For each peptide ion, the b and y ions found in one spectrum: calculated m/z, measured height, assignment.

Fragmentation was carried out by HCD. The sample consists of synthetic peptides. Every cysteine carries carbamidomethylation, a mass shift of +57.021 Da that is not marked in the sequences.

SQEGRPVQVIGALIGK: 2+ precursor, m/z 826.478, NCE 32
147.113 50 y1
204.134 100 y2
216.098 15 b2
317.218 62 y3
430.302 14 y4
441.725 25 b8++
491.259 42 b9++
501.340 7 y5
547.801 9 b10++
558.263 7 b5
558.361 13 y6
576.312 62 b11++
611.831 76 b12++
654.411 17 y13++
668.373 12 b13++
754.384 9 b7
882.443 22 b8
981.511 27 b9
1094.595 31 b10
1151.617 10 b11
1222.654 52 b12
1335.738 70 b13
1448.822 35 b14
1505.844 19 b15

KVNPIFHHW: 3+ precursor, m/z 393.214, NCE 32
205.097 12 y1
220.137 1 b4++
228.171 2 b2
240.111 1 y3++
313.645 2 y4++
342.156 100 y2
342.214 46 b3
418.714 6 y6++
439.266 28 b4
479.215 15 y3
552.350 3 b5
626.283 24 y4
699.419 2 b6
739.367 4 y5
836.420 7 y6

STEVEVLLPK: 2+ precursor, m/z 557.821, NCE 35
147.113 10 y1
189.087 27 b2
244.166 100 y2
318.130 16 b3
357.250 27 y3
399.260 1 y7++
417.198 4 b4
470.334 12 y4
546.241 3 b5
569.402 15 y5
645.309 2 b6
698.445 33 y6
758.393 1 b7
797.513 31 y7
926.556 27 y8

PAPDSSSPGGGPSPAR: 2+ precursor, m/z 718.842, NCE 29
169.097 9 b2
175.119 1 y1
343.209 1 y3
381.177 2 b4
398.209 1 y9++
468.209 1 b5
527.294 1 y5
555.241 1 b6
584.315 1 y6
634.797 100 y14++
641.337 1 y7
642.273 3 b7
670.315 12 y15++
698.358 1 y8
795.411 22 y9
882.443 6 y10
969.475 4 y11
1056.507 6 y12
1094.475 1 b13
1171.534 3 y13
1262.565 1 b15
1268.587 12 y14
1339.624 1 y15

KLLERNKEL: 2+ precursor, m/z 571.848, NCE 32
132.102 2 y1
242.186 7 b2
261.145 2 y2
355.270 5 b3
389.239 2 y3
441.780 19 b7++
451.259 5 y7++
506.301 48 b8++
507.801 6 y8++
640.414 3 b5
659.383 10 y5
754.457 14 b6
788.426 27 y6
882.552 14 b7
901.510 100 y7
1011.595 2 b8
1014.594 62 y8

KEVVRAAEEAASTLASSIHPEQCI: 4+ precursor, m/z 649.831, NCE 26
132.102 85 y1
292.133 67 y2
506.775 8 b9++
509.611 14 b15+++
542.293 20 b10++
577.812 55 b11++
621.328 65 b12++
646.286 14 y5
651.013 14 b19+++
671.852 100 b13++
726.378 27 b21+++
728.394 87 b14++
763.912 64 b15++
769.064 86 b22+++
780.393 11 y22+++
807.428 32 b16++
850.944 24 b17++
896.429 11 y7
907.486 14 b18++
1070.494 19 y9
1141.531 11 y10

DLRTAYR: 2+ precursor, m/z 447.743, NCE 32
175.119 9 y1
229.118 2 b2
279.156 1 b5++
333.688 2 y5++
338.182 1 y2
385.219 2 b3
390.230 100 y6++
409.219 3 y3
486.267 1 b4
510.267 12 y4
557.304 5 b5
720.367 4 b6

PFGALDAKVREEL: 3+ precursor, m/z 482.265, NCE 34
132.102 18 y1
245.128 28 b2
261.145 1 y2
302.150 32 b3
323.182 1 y5++
373.187 34 b4
387.229 30 y6++
390.187 1 y3
400.719 1 b8++
422.748 75 y7++
450.253 1 b9++
480.261 25 y8++
486.271 11 b5
528.303 3 b10++
536.803 29 y9++
546.288 36 y4
572.322 16 y10++
592.825 1 b11++
600.833 64 y11++
645.357 100 y5
657.346 2 b12++
672.335 1 b7
674.367 49 y12++
773.452 31 y6
800.430 1 b8
844.489 39 y7
959.516 53 y8
1055.600 1 b10
1072.600 13 y9
1143.637 4 y10
1200.658 4 y11

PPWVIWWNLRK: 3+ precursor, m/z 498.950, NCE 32
147.113 6 y1
195.113 4 b2
208.653 1 y3++
265.674 3 y4++
303.214 6 y2
358.714 9 y5++
381.192 16 b3
416.298 22 y3
451.753 10 y6++
480.261 78 b4
508.295 7 y7++
530.341 100 y4
557.830 9 y8++
593.345 78 b5
650.869 14 y9++
674.869 4 b10++
699.396 42 y10++
716.420 83 y5
779.424 23 b6
902.500 44 y6
965.503 1 b7
1015.584 21 y7
1114.652 14 y8
1300.731 3 y9

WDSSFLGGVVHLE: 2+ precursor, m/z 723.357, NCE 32
148.060 5 y1
261.145 11 y2
302.114 48 b2
389.146 22 b3
398.203 92 y3
476.178 4 b4
497.272 27 y4
596.340 4 y5
623.246 4 b5
630.317 2 y12++
653.362 21 y6
710.383 100 y7
736.330 3 b6
823.467 64 y8
970.536 28 y9
1057.568 23 y10
1144.600 44 y11
1259.627 26 y12

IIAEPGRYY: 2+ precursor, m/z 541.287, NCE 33
182.081 3 y1
227.175 27 b2
298.213 11 b3
328.164 8 y5++
345.145 1 y2
427.255 1 b4
501.246 1 y3
558.267 3 y4
655.320 88 y5
737.430 1 b7
784.362 13 y6
855.400 100 y7
968.484 10 y8

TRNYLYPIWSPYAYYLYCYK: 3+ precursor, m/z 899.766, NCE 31
147.113 3 y1
310.176 16 y2
406.208 4 b6++
454.735 15 b7++
470.207 33 y3
535.262 4 b4
604.317 10 b9++
633.270 37 y4
647.833 10 b10++
648.346 36 b5
702.321 18 y10++
745.837 3 y11++
746.354 27 y5
811.410 100 b6
813.409 4 b13++
908.462 4 b7
909.417 38 y6
1021.547 78 b8
1072.481 34 y7
1143.518 34 y8
1207.626 18 b9
1294.658 26 b10
1306.581 15 y9
1403.634 36 y10
1490.666 14 y11

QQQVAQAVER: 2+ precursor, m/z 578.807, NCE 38
175.119 36 y1
257.124 22 b2
304.162 12 y2
337.185 1 y6++
385.183 6 b3
403.230 11 y3
474.267 30 y4
484.251 1 b4
602.326 30 y5
673.363 100 y6
683.347 1 b6
772.431 49 y7
900.490 48 y8
1028.548 2 y9